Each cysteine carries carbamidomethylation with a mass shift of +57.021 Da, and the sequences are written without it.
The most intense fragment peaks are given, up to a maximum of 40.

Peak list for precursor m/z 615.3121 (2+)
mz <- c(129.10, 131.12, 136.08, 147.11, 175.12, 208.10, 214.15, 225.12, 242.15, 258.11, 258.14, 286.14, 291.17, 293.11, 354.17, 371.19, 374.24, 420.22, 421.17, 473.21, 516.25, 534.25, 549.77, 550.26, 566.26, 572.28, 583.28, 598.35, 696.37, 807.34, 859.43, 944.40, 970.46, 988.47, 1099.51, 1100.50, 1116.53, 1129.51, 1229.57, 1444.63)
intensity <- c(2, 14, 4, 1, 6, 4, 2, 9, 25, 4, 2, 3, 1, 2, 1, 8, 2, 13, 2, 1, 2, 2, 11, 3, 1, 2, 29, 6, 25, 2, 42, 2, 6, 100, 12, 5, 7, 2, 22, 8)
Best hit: LQEYLYSASR (very strong, 99%)
Formula: C55H84N14O18 | Theoretical neutral mass: 1228.6088 Da | Share of listed intensity explained: 79% | Backbone bonds with an ion: 7 of 9 | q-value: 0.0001 | From protein: Conserved oligomeric Golgi complex subunit 1 (LOC113503349, A0A7E5WK17) | Precursor neutral mass: 1228.610 Da | Order taken from the database: S7-S9
Ions assigned: 175.12 y1, 420.22 y4, 583.28 y5, 696.37 y6, 859.43 y7, 988.47 y8, 1116.53 y9, 242.15 b2, 371.19 b3, 534.25 b4, 970.46 y8-H2O, 1099.51 y9-NH3, 549.77 y9-H2O++, 550.26 y9-NH3++, 225.12 b2-NH3, 354.17 b3-NH3, 516.25 b4-H2O, 214.15 a2, 258.11 internal QE, 293.11 internal EY, 421.17 internal QEY, 136.08 imm(Y)

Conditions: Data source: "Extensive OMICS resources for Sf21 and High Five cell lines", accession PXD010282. Species in the dataset: Spodoptera frugiperda and Trichoplusia ni. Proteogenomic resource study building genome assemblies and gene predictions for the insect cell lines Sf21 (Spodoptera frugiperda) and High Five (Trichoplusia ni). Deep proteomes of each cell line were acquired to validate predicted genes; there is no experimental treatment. Proteins were proteolysed with trypsin. Charge deconvolution was applied to those fragments whose charge was readable.